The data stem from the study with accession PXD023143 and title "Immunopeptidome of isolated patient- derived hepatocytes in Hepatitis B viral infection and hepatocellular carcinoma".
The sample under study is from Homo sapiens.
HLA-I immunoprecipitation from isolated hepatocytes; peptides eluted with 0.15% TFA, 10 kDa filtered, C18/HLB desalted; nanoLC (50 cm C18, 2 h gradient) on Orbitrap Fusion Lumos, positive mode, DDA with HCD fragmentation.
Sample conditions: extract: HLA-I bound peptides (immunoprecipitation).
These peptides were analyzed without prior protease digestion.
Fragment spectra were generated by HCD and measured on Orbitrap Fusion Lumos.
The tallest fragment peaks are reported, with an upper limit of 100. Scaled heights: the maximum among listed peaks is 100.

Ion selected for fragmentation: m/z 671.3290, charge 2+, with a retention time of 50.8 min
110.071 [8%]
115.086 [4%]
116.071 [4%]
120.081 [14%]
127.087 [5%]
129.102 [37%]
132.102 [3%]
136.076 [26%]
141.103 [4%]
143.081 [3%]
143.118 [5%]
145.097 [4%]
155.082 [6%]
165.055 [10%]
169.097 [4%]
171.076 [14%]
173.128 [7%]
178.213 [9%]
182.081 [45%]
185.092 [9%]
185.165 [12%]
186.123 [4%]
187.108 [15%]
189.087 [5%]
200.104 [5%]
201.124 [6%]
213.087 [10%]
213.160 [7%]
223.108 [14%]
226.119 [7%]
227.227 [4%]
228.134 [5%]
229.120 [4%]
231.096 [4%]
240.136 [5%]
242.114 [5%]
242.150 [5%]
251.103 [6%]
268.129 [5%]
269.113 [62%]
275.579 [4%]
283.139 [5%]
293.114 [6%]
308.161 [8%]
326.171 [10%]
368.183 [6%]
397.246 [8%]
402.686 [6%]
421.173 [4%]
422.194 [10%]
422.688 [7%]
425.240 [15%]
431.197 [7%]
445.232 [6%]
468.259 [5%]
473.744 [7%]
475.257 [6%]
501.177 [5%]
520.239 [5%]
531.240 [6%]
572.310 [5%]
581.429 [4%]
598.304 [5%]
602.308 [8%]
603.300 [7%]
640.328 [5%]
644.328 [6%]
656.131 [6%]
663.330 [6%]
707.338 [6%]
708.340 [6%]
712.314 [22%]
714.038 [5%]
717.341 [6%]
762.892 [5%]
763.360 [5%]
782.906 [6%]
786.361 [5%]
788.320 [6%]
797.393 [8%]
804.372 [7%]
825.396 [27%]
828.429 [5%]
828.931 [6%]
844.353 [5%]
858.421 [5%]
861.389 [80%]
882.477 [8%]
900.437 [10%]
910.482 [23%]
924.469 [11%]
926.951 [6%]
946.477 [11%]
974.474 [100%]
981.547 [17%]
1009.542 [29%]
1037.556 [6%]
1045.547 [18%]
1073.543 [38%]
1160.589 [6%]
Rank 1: RM(ox)IGENSGLVSY
Certainty: confident
Competing matches: none close
PTMs: oxidation on M2 | Formula: C56H92N16O20S | Precursor mass error: +3.0 ppm | Bonds covered: 7 of 11 | Protein: EPM2A-interacting protein 1 (EPM2AIP1, Q7L775) | Organism: Homo sapiens | Order not shown by the fragments: R1-E5
Peaks accounted for:
136.076 immonium Y
182.081 y1
251.103 y2-H2O
269.113 y2
368.183 y3
402.686 b7²⁺
422.194 b8-H2O²⁺
422.688 b8-NH3²⁺
431.197 b8²⁺
603.300 b5
717.341 b6
786.361 b7-H2O
797.393 b8-CH4SO
804.372 b7
844.353 b8-NH3
861.389 b8
910.482 b9-CH4SO
946.477 a9
974.474 b9
1009.542 b10-CH4SO
1045.547 a10
1073.543 b10
1160.589 b11